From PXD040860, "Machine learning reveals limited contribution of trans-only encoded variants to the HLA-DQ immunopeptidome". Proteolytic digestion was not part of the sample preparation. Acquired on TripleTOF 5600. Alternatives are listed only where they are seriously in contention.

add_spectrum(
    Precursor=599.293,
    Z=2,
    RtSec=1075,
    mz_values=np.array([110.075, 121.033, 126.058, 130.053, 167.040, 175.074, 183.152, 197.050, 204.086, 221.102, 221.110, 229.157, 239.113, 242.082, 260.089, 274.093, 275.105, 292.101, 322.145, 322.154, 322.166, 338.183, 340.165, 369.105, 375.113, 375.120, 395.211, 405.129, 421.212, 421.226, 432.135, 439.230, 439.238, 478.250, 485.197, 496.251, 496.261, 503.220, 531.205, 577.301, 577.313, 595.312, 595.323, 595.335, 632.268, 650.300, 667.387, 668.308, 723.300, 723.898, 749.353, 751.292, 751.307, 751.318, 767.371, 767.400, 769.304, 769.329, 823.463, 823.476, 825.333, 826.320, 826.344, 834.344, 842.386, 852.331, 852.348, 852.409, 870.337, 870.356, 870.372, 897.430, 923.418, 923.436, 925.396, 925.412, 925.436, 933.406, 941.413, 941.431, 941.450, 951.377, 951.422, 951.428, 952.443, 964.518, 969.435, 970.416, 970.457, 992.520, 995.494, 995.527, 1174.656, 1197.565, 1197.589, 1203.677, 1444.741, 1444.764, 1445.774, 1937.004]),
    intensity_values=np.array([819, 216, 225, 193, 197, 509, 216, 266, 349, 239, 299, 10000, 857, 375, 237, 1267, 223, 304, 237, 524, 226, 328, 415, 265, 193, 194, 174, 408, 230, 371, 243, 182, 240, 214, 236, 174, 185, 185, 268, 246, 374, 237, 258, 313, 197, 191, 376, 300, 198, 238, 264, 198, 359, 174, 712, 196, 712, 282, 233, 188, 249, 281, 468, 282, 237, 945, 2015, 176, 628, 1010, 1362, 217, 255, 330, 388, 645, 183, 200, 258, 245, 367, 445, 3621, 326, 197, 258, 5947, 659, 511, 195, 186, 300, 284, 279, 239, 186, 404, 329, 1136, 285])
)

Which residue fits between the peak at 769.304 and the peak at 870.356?
The gap amounts to 101.052; the matching residue is threonine (T) at residue mass 101.048.

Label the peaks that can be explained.
175.07 a2; 221.10 int TH-H2O; 229.16 y2; 239.11 int TH; 260.09 b3; 338.18 int VTH; 375.11 b4; 432.14 b5; 439.23 int VTHT; 531.21 b6; 667.39 y6; 751.31 b8-H2O; 769.30 b8; 823.46 y8; 852.35 b9-H2O; 870.36 b9; 941.43 a10; 951.42 b10-H2O; 969.44 b10; 995.53 y10

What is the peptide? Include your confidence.
1) DSGDGVTHTVPI	99%

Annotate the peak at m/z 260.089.
Peak m/z 260.089 -> b3: the first 3 residues (DSG), charge 1+.

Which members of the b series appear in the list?
b3, b4, b5, b6, b8, b9 and b10.

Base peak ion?
What appears at m/z 229.157 is y2, namely the last 2 residues (PI), charge 1+.